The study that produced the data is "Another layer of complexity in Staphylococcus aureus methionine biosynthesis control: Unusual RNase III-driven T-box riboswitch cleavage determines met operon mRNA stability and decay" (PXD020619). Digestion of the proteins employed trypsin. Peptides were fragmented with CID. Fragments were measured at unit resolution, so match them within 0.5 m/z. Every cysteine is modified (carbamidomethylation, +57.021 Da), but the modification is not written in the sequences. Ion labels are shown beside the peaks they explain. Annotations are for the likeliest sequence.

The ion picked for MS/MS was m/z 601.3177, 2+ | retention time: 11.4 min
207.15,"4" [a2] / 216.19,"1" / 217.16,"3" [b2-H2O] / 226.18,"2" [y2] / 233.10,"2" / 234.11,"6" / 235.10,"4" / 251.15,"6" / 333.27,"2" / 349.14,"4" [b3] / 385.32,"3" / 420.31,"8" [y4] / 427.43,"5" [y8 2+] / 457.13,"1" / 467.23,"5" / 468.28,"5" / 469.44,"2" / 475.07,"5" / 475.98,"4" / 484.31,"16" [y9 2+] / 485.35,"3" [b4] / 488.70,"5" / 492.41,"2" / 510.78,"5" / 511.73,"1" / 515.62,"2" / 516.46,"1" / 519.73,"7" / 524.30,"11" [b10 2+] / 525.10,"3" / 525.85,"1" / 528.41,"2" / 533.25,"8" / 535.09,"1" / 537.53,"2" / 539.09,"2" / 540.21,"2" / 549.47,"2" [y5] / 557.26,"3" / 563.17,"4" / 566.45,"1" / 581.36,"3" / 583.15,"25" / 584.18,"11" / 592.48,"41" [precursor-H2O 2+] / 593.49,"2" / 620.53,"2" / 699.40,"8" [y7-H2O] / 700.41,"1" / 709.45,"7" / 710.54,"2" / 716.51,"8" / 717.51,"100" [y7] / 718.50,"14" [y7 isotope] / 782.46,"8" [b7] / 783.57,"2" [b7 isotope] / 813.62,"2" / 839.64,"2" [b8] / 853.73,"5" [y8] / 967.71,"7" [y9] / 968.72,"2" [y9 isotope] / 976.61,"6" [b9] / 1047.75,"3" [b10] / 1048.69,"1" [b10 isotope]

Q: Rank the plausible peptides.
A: YANK[Label:13C(6)15N(2)]PAEGHAK[Label:13C(6)15N(2)] (0.99)

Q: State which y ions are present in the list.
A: y2, y4, y5, y7, y8 and y9.

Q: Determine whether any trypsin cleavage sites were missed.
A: Zero.